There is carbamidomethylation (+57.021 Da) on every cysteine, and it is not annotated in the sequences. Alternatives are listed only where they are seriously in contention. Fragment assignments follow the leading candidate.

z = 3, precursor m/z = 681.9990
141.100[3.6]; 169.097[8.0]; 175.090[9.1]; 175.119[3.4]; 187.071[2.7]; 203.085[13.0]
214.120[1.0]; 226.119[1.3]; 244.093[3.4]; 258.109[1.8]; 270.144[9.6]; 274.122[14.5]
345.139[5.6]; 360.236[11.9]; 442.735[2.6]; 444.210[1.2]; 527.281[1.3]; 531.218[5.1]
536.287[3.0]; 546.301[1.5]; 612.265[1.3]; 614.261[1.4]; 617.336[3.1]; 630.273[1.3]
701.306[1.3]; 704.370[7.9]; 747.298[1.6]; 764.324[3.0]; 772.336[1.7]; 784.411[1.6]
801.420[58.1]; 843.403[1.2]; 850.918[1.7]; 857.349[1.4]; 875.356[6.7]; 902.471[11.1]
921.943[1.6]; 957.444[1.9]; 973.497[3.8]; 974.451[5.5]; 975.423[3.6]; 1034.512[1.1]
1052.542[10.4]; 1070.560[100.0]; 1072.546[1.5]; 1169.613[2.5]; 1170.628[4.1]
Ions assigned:
y1 +R	175.12
y3 +GK	360.24
y5 +AN[Deamidated]	546.30
y6 +A	617.34
y7 +S	704.37
y8 +P	801.42
y9 +T	902.47
y11 +PA	1070.56
b2 +MA	203.09
b3 +A	274.12
b6 +AGE	531.22
b8 +TD	747.30
b9 +Q	875.36
y9-18^2	442.74
y11-18	1052.54
b7-18	614.26
b9-18	857.35
a2	175.09
PA internal	169.10
GE internal	187.07
AAA internal	214.12
DQ internal	244.09
AGE internal	258.11
PAT internal	270.14
TDQ internal	345.14
TDQV internal	444.21
Matches: {"MAAAGETDQVPATPSAAN[Deamidated]GKR": 0.95}
Mods: deamidation on N18 | Monoisotopic mass: 2042.9691 Da | Precursor mass error: +3.0 ppm | Intensity explained: 86% | Protein match: Histone acetyltransferase type B catalytic subunit (SMACR_08892, A0A8S9A613) | Location: 459-479

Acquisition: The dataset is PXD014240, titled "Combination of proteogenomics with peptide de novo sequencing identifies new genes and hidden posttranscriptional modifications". The material is from Sordaria macrospora. Sample details: strain: R19027 (wild type); genotype: wild type; genome: PRJNA391581; material: mycelium; time: 7 days; medium: BMM liquid medium; method: trypsin digestion, pH 8. The protease used was trypsin.